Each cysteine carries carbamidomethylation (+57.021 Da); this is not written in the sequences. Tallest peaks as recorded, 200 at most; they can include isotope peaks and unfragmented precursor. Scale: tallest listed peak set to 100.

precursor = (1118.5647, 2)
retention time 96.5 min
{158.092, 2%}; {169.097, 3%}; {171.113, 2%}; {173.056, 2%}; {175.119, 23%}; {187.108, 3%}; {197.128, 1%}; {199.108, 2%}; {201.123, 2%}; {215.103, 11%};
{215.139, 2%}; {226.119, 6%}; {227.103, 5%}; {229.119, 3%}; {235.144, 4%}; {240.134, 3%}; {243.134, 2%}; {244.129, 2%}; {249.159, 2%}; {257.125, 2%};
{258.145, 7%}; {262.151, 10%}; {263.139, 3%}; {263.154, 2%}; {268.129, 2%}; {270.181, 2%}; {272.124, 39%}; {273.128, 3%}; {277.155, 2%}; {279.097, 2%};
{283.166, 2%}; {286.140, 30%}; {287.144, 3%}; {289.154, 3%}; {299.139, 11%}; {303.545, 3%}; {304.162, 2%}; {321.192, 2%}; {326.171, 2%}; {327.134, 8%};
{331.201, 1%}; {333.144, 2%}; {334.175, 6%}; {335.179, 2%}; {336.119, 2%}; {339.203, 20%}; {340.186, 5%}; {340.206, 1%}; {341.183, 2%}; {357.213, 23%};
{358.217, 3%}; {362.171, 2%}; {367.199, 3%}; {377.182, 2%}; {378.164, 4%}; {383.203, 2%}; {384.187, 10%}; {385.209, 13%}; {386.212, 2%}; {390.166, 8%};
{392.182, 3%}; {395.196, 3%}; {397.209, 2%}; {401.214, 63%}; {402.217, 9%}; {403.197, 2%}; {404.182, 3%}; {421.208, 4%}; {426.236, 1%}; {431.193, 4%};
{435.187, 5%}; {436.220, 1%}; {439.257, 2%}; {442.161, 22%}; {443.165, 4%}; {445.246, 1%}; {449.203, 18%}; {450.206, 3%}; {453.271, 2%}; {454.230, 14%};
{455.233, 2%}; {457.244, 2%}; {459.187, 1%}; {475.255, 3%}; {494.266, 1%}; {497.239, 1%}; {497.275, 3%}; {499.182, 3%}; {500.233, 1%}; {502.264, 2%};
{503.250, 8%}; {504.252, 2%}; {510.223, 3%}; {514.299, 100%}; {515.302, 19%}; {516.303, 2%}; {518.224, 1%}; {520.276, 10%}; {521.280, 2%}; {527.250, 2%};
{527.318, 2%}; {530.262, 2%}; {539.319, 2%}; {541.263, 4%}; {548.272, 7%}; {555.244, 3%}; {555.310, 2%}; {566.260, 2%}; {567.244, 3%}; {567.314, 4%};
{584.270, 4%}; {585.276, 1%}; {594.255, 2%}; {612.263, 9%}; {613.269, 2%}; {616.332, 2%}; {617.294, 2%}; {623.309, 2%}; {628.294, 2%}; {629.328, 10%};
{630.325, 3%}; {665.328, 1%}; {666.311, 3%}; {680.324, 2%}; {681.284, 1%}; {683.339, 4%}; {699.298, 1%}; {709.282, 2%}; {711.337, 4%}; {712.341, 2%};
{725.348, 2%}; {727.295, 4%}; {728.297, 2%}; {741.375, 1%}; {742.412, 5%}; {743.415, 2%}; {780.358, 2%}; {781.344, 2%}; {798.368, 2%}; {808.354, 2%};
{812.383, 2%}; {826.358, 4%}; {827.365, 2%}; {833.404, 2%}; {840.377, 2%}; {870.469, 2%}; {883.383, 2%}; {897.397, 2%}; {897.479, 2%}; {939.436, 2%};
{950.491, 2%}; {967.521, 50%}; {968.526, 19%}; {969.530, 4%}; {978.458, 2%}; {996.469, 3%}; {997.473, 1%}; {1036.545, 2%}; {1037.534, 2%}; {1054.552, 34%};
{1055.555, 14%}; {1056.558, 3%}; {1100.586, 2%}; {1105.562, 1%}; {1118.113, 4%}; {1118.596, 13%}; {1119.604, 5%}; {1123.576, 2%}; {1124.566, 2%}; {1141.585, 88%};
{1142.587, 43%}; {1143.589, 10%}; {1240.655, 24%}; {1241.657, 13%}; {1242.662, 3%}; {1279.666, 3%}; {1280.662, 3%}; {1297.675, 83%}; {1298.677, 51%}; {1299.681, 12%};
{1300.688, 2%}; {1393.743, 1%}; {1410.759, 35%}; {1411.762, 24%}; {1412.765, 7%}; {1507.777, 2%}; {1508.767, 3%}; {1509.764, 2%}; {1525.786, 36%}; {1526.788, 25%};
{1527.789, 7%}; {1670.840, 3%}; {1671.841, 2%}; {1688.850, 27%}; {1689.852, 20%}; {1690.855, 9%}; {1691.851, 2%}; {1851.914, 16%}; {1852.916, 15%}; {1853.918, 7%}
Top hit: VDGIYYDLGVSSPQLDIPER
Confidence: confident
Mods: none | Precursor mass error: +4.0 ppm | Intensity explained: 85% | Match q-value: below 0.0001 | Protein: Ribosomal RNA small subunit methyltransferase H (rsmH, P60485) | Residues: 94-113 | Precursor neutral mass: 2235.115 Da | Order taken from the database: V1-D2
Fragment assignments:
158.092 → y1-NH3
171.113 → internal GI
173.056 → internal DG
175.119 → y1
187.108 → a2
199.108 → internal PE-CO
201.123 → internal DL-CO
215.103 → b2
226.119 → internal PQ
227.103 → internal PE
229.119 → internal DL
244.129 → a3
249.159 → internal IY-CO
270.181 → internal LGV
272.124 → b3
273.128 → b3 13C
277.155 → internal IY
279.097 → internal YD
286.140 → internal DGI
287.144 → internal DGI 13C
299.139 → internal YY-CO
304.162 → y2
326.171 → internal DIP
327.134 → internal YY
334.175 → internal GIY
335.179 → internal GIY 13C
339.203 → internal PQL
340.186 → internal IPE
340.206 → internal PQL 13C
357.213 → a4
358.217 → a4 13C
367.199 → b4-H2O
383.203 → y3-H2O
384.187 → y3-NH3
385.209 → b4
386.212 → b4 13C
392.182 → internal YDL
401.214 → y3
402.217 → y3 13C
426.236 → internal SPQL
439.257 → internal LDIP
442.161 → internal YYD
443.165 → internal YYD 13C
449.203 → internal DGIY
450.206 → internal DGIY 13C
454.230 → internal PQLD
455.233 → internal PQLD 13C
497.239 → internal GIYY
497.275 → y4-NH3
514.299 → y4
515.302 → y4 13C
516.303 → y4 13C2
520.276 → a5
521.280 → a5 13C
530.262 → b5-H2O
548.272 → b5
555.244 → internal IYYD
567.314 → internal PQLDI
629.328 → y5
630.325 → y5 13C
683.339 → a6
711.337 → b6
712.341 → b6 13C
742.412 → y6
743.415 → y6 13C
798.368 → a7
808.354 → b7-H2O
826.358 → b7
827.365 → b7 13C
870.469 → y7
950.491 → y8-NH3
967.521 → y8
968.526 → y8 13C
969.530 → y8 13C2
978.458 → b9-H2O
996.469 → b9
997.473 → b9 13C
1036.545 → y9-H2O
1037.534 → y9-NH3
1054.552 → y9
1055.555 → y9 13C
1056.558 → y9 13C2
1123.576 → y10-H2O
1124.566 → y10-NH3
1141.585 → y10
1142.587 → y10 13C
1143.589 → y10 13C2
1240.655 → y11
1241.657 → y11 13C
1242.662 → y11 13C2
1279.666 → y12-H2O
1280.662 → y12-H2O 13C
1297.675 → y12
1298.677 → y12 13C
1299.681 → y12 13C2
1300.688 → y12 13C3
1393.743 → y13-NH3
1410.759 → y13
1411.762 → y13 13C
1412.765 → y13 13C2
1507.777 → y14-H2O
1508.767 → y14-NH3
1509.764 → y14-NH3 13C
1525.786 → y14
1526.788 → y14 13C
1527.789 → y14 13C2
1670.840 → y15-H2O
1671.841 → y15-H2O 13C
1688.850 → y15
1689.852 → y15 13C
1690.855 → y15 13C2
1691.851 → y15 13C3
1851.914 → y16
1852.916 → y16 13C
1853.918 → y16 13C2

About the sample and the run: The sample derives from Staphylococcus aureus. Sample conditions: strain: SA191REV (sequence type 239); material: cells; medium: LB. Protease for the digest: trypsin. These spectra were measured on Q Exactive HF.